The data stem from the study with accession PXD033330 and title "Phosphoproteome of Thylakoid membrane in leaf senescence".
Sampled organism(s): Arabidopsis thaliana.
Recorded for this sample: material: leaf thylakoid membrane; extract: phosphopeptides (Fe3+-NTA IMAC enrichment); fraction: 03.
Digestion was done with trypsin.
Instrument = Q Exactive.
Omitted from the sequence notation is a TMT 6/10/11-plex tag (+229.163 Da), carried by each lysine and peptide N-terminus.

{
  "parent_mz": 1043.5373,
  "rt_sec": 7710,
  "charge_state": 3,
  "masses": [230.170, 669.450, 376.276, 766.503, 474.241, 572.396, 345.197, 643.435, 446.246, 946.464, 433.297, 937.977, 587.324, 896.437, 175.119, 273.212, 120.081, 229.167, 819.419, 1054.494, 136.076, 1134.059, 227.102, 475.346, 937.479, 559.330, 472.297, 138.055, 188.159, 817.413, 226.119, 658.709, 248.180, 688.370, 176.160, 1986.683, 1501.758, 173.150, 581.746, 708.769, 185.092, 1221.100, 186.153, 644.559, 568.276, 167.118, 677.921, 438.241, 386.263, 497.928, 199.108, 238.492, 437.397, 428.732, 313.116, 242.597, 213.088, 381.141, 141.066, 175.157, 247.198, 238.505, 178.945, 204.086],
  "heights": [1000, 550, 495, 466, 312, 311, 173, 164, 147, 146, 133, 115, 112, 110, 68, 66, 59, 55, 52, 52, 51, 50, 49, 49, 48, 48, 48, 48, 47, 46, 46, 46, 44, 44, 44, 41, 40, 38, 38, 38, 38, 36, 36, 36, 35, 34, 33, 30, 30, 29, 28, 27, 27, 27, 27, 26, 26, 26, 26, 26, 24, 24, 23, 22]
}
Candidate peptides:
1) DELTEEES[+79.9663]LSGKDYLDPPPVK	moderate
2) DELTEEESLS[+79.9663]GKDYLDPPPVK	very low
3) DELTEEESLSGKDY[+79.9663]LDPPPVK	very low
The site of the modification is ambiguous.
Fragment annotation, taking the likeliest candidate: 136.076 imm. Y, 185.092 int(DP-CO), 213.088 int(DP), 230.170 whole tag, 345.197 b1, 376.276 y1, 446.246 a2, 474.241 b2, 475.346 y2, 559.330 a3, 572.396 y3, 587.324 b3, 669.450 y4, 688.370 b4, 766.503 y5, 817.413 b5, 937.479 b13-H3PO4(2+), 946.464 b6